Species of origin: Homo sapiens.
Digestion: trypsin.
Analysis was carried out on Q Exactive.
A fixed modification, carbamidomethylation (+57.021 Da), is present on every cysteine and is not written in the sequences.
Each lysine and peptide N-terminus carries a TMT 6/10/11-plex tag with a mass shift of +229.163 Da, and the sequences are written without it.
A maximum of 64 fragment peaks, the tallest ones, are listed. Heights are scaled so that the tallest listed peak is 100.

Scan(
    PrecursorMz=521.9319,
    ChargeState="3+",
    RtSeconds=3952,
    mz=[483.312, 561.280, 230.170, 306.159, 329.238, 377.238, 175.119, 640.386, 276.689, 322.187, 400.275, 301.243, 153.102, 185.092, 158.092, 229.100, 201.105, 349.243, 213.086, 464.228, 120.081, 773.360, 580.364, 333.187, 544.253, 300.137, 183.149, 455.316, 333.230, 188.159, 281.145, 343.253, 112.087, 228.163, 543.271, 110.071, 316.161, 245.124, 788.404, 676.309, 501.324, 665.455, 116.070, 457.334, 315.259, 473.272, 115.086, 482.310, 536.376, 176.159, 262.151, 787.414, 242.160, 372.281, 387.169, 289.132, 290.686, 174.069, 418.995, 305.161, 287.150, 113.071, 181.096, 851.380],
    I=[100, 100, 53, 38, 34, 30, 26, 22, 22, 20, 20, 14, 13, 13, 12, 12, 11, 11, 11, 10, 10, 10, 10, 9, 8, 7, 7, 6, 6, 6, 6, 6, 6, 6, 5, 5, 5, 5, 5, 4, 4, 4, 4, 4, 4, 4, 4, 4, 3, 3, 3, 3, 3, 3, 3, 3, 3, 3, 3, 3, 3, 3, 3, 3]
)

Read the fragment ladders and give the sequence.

Precursor m/z = 521.9319, charge = 3+, neutral mass = 1562.774 Da.

y fragments, read from the C-terminus, starting with one water and one proton (19.018):
y1 175.119: +156.101 = R
y2 262.151: +87.032 = S
y3 333.187: +71.036 = A
y4 464.228: +131.041 = M
y5 561.280: +97.052 = P
y6 676.309: +115.029 = D
y7 773.360: +97.051 = P
Difference between MH+ and the last y ion: 790.42 = residues not identified by this step

From the N-terminus, the b series, with one proton (1.007) as its origin:
b1 329.238: +328.231 = V with the terminal +229.16
b2 400.275: +71.037 = A

Across the two ladders, b 400.275 to the complement of y 773.360: 391.15 = residues not identified by this step

The steps fix VA[391.15 Da]PDPMASR, where a mass stands for residues that they leave open.

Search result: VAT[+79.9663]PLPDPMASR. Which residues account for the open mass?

T[+79.9663]PL accounts for the 391.15 gap (calc. 391.151).
The whole peptide comes to 1562.773 Da, against 1562.774 measured.

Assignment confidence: 0.99
Peak labels:
483.312: b(3)-H3PO4+
561.280: y(5)+
230.170: tag ion
329.238: b(1)+
175.119: y(1)+
400.275: b(2)+
301.243: a(1)+
185.092: internal PD-CO
158.092: y(1)-NH3+
229.100: internal PM
201.105: internal PM-CO
213.086: internal PD
464.228: y(4)+
773.360: y(7)+
580.364: b(4)-H3PO4+
333.187: y(3)+
544.253: y(5)-NH3+
300.137: internal PMA
281.145: y(5)++
112.087: imm R-NH3
543.271: y(5)-H2O+
316.161: y(3)-NH3+
245.124: y(2)-NH3+
676.309: y(6)+
262.151: y(2)+
372.281: a(2)+
387.169: internal PMAS